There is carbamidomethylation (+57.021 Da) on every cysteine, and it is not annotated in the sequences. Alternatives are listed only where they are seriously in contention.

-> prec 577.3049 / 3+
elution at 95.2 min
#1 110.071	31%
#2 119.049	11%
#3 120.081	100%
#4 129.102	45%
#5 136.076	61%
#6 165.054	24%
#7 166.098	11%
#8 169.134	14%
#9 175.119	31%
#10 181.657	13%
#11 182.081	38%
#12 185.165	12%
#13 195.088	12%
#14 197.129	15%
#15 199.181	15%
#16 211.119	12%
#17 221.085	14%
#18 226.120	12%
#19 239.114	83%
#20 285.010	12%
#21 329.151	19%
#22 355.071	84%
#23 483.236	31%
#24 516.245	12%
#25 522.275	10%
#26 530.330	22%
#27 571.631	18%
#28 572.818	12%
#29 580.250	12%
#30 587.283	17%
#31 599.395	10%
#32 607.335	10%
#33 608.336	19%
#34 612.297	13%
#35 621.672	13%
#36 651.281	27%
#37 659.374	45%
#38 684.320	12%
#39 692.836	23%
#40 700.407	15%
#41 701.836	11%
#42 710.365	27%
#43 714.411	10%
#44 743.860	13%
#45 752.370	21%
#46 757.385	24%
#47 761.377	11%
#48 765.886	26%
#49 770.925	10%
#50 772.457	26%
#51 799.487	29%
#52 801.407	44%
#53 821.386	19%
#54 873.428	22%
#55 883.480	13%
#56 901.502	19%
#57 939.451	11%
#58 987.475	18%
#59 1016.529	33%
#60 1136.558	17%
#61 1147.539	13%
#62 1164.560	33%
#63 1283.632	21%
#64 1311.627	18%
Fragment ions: y(5) at 659.374, y(14)²⁺ at 801.407, y(8) at 1016.529, y(1) at 175.119, y(13)²⁺ at 765.886, y(6) at 772.457, y(4) at 530.330, y(7) at 901.502, y(10)²⁺ at 608.336, p-NH3³⁺ at 571.631, y(9)²⁺ at 572.818
Assignment: KAAEDAKDEIEELLR
Posterior probability: 0.99
PTMs: none; Chemical formula: C73H124N20O28; Explained intensity: 20%; Bonds covered: 10 of 14; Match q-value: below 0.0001; Taxon: Mycobacterium tuberculosis; Measured neutral mass: 1728.893 Da

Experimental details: Sample species: Mycobacterium tuberculosis H37Rv. Protein cleavage by trypsin. The spectra were recorded on Orbitrap Eclipse.